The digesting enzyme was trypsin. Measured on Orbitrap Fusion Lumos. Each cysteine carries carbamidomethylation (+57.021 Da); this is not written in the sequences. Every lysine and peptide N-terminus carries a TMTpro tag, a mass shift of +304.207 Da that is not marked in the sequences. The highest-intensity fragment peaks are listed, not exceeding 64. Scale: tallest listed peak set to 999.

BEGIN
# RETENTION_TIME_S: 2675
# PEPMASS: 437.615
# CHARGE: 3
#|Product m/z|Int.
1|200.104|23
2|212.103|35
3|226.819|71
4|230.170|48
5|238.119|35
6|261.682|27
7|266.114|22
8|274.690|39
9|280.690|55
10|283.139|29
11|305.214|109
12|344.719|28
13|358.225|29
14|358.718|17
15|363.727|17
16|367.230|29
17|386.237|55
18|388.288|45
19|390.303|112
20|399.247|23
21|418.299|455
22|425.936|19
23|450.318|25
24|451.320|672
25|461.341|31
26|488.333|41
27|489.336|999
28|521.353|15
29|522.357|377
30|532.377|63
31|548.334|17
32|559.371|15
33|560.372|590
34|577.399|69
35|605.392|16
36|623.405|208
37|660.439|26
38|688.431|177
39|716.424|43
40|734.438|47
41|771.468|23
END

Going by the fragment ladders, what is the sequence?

Precursor neutral mass is 1309.823 Da (m/z 437.615, charge state 3+).

y series, C-terminal end first, starting from the mass of water plus a proton (19.018):
y1 451.320: +432.302 = K(+304.21)
y2 522.357: +71.037 = A
y3 623.405: +101.048 = T
The last y ion falls 687.43 short of MH+, which corresponds to an unassigned stretch

b fragments, read from the N-terminus, starting with one proton (1.007):
b1 418.299: +417.292 = L/I with the terminal +304.21
b2 489.336: +71.037 = A
b3 560.372: +71.036 = A
b4 688.431: +128.059 = Q
What remains between the final b ion and the whole peptide (MH+, less water)? 604.39 = an unassigned stretch

Match: IAAQTAK, calculated mass 1309.821 Da. The masses do not tell L from I, so that choice is not read from the ladders.

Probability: 99%
Assigned peaks:
451.320	y1 +K
522.357	y2 +A
261.682	y2++
623.405	y3 +T
418.299	b1 +I
489.336	b2 +A
560.372	b3 +A
688.431	b4 +Q
605.392	y3-H2O
734.438	y4-NH3
367.230	y4-H2O++
771.468	b5-H2O
390.303	a1
461.341	a2
532.377	a3
660.439	a4
200.104	internal AQ
305.214	intact tag